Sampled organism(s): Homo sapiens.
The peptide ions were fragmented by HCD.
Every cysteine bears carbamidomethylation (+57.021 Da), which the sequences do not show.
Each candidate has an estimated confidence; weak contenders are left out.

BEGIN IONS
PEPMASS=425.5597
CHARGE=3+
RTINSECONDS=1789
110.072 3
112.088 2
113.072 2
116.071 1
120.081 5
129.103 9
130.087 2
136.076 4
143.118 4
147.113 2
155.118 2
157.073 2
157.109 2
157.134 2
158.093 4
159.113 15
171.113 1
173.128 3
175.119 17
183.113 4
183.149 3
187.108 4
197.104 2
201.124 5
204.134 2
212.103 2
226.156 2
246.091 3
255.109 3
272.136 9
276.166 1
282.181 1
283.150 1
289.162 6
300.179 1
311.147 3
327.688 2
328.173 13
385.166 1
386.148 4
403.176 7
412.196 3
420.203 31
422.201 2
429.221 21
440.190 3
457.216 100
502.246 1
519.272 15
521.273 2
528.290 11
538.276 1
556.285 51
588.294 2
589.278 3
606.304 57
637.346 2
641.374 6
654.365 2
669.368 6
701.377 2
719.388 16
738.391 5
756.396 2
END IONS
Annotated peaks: y1 +R 175.119, y2 +N 289.162, y3 +M 420.203, y4 +V 519.272, y5 +S 606.304, y6 +I 719.388, b3 +RGN 328.173, b4 +E 457.216, b5 +V 556.285, b6 +I 669.368, b7 +S 756.396, y1-H2O 157.109, y1-NH3 158.093, y2-NH3 272.136, y3-NH3 403.176, y4-NH3 502.246, y5-H2O 588.294, y5-NH3 589.278, y6-H2O 701.377, b2-NH3 197.104, b3-NH3 311.147, b4-NH3 440.190, b5-H2O 538.276, b7-H2O 738.391, a3 300.179, a4 429.221, a5 528.290, a6 641.374, internal-SV-CO 159.113, internal-IS-CO 173.128, internal-IS-H2O 183.113, internal-SV 187.108, internal-IS 201.124, internal-MN 246.091, imm R-NH3 112.088
Proposed sequence: RGNEVISVMNR
Estimated probability: 99%
Calculated mass: 1273.6561 Da
Error: +0.9 ppm
Share of listed intensity explained: 86%
Residues the ladder does not order: R1-N3